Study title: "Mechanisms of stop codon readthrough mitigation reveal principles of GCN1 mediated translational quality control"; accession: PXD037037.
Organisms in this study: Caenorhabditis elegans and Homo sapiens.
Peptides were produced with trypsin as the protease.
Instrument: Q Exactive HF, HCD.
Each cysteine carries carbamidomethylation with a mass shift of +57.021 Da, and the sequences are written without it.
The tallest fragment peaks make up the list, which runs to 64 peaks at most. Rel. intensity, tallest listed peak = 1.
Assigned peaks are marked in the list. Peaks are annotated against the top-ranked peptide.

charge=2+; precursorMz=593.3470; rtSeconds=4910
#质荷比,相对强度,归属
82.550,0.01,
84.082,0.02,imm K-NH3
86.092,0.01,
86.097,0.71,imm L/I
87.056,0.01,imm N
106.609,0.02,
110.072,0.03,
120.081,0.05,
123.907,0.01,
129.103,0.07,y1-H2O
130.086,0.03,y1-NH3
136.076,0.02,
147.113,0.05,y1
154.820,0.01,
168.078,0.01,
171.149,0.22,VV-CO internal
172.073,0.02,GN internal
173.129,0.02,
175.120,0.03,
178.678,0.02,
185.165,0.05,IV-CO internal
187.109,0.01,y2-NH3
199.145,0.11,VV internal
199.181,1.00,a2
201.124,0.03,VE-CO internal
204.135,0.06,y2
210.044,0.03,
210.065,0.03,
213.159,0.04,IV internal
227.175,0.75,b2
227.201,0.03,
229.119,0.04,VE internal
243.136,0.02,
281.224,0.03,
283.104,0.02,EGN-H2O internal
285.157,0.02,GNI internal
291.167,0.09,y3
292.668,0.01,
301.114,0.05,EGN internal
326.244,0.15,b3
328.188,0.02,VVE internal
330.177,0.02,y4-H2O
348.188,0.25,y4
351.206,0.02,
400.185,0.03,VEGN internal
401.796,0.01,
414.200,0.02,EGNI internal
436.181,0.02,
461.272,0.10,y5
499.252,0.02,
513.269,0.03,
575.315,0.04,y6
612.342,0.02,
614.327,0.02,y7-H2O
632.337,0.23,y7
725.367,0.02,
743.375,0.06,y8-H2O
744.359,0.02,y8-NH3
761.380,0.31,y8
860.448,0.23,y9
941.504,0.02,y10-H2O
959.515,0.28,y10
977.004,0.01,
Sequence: LIVVEGNIGSGK, probability 99%
Modified residues: none
Molecular formula: C52H92N14O17
Precursor mass error: +2.5 ppm
Explained intensity: 90%
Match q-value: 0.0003
Order not fixed by the main ion series: none